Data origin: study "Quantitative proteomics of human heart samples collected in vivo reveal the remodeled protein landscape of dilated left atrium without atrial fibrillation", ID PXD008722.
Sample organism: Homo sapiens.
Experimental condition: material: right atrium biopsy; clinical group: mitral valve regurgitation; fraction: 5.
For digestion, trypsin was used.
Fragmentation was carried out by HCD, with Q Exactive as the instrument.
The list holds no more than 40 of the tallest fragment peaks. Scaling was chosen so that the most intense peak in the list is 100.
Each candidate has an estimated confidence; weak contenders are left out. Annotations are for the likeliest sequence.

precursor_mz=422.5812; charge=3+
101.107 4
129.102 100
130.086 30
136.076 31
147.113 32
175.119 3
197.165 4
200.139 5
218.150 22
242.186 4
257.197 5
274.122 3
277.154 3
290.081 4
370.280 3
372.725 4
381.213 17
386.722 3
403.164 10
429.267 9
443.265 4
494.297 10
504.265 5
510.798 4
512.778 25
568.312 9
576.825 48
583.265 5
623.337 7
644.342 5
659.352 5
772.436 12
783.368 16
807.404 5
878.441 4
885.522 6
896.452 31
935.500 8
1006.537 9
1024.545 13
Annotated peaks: 101.107 (imm K), 129.102 (y1-H2O), 130.086 (y1-NH3), 136.076 (imm Y), 147.113 (y1), 200.139 (y2-H2O), 218.150 (y2), 242.186 (b2), 257.197 (int(KK)), 274.122 (int(LC[+57.0215])), 277.154 (int(LY)), 290.081 (int(C[+57.0215]E)), 370.280 (b3), 381.213 (y3), 386.722 (b6 2+), 403.164 (int(LC[+57.0215]E)), 443.265 (b7 2+), 494.297 (y4), 504.265 (y8-NH3 2+), 512.778 (y8 2+), 568.312 (y9-NH3 2+), 576.825 (y9 2+), 623.337 (y5), 772.436 (b6), 783.368 (y6), 878.441 (y7-H2O), 885.522 (b7), 896.452 (y7), 1006.537 (y8-H2O), 1024.545 (y8)
Rank 1: LKKLC[+57.0215]ELYAK, 0.99
Molecular formula: C58H100N14O15S; Bonds covered: 9 of 9; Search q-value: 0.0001; Organism: Homo sapiens; Residues the ladder does not order: none